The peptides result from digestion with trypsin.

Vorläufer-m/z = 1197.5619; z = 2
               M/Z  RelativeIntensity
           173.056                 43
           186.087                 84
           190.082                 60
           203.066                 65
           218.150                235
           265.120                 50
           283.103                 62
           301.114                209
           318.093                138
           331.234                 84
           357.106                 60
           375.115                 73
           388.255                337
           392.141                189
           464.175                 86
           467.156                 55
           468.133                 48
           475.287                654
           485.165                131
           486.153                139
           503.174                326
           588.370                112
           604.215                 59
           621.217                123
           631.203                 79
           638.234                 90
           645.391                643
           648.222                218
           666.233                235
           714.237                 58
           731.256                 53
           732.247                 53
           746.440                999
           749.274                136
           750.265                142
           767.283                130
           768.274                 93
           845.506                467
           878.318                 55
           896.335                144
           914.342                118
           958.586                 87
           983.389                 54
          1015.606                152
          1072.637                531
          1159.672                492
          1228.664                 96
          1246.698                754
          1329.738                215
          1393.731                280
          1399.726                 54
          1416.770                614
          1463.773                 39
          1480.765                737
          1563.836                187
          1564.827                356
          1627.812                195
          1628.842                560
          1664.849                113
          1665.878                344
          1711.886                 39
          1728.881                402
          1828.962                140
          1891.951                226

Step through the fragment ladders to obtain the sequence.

The precursor appears at m/z 1197.5619 with charge 2+; its neutral mass is 2393.109 Da.

y series from the C-terminal end, starting value H2O + H+ (19.018):
y2 218.150: +199.132 = possibly A + K (order not shown)
y3 331.234: +113.084 = L/I
y4 388.255: +57.021 = G
y5 475.287: +87.032 = S
y6 588.370: +113.083 = L/I
y7 645.391: +57.021 = G
y8 746.440: +101.049 = T
y9 845.506: +99.066 = V
y10 958.586: +113.080 = L/I
y11 1015.606: +57.020 = G
y12 1072.637: +57.031 = G
y13 1159.672: +87.035 = S
y14 1246.698: +87.026 = S
y15 1393.731: +147.033 = M(+15.99)
y16 1480.765: +87.034 = S
y18 1728.881: +248.116 = possibly F + T (order not shown)
y19 1891.951: +163.070 = Y
From the last y ion to the intact peptide (MH+): 502.17 = residues not identified by this step

Starting from a proton (1.007), the b series reads from the N-terminus:
b2 203.066: +202.059 = possibly A + M, or D + S (order not shown)
b3 318.093: +115.027 = D
b4 375.115: +57.022 = G
b5 503.174: +128.059 = Q
b6 666.233: +163.059 = Y
b7 767.283: +101.050 = T
b8 914.342: +147.059 = F

So far the sequence reads [202.059 Da]DGQYTFSM[Oxidation]SSGGLVTGLSGL[199.132 Da], with masses in place of the unread parts. L = Leu or Ile.

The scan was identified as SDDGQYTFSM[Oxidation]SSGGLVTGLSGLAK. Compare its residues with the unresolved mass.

Gap 202.059 -> SD (202.059)
Gap 199.132 -> AK (199.132)
Total: 2393.106 Da calculated, 2393.109 Da from the precursor.

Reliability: 0.99
Annotation: y2 = 218.150 | y3 = 331.234 | y4 = 388.255 | y5 = 475.287 | y6 = 588.370 | y7 = 645.391 | y8 = 746.440 | y9 = 845.506 | y10 = 958.586 | y11 = 1015.606 | y12 = 1072.637 | y13 = 1159.672 | y14 = 1246.698 | y15 = 1393.731 | y16 = 1480.765 | y18 = 1728.881 | y19 = 1891.951 | b2 = 203.066 | b3 = 318.093 | b4 = 375.115 | b5 = 503.174 | b6 = 666.233 | b7 = 767.283 | b8 = 914.342 | y15-64 = 1329.738 | y16-64 = 1416.770 | y17-64 = 1563.836 | b4-18 = 357.106 | b5-18 = 485.165 | b6-18 = 648.222 | b7-18 = 749.274 | b7-17 = 750.265 | b8-18 = 896.335 | DG internal = 173.056 | GQ internal = 186.087 | YT internal = 265.120 | DGQ internal = 301.114 | DGQY internal = 464.175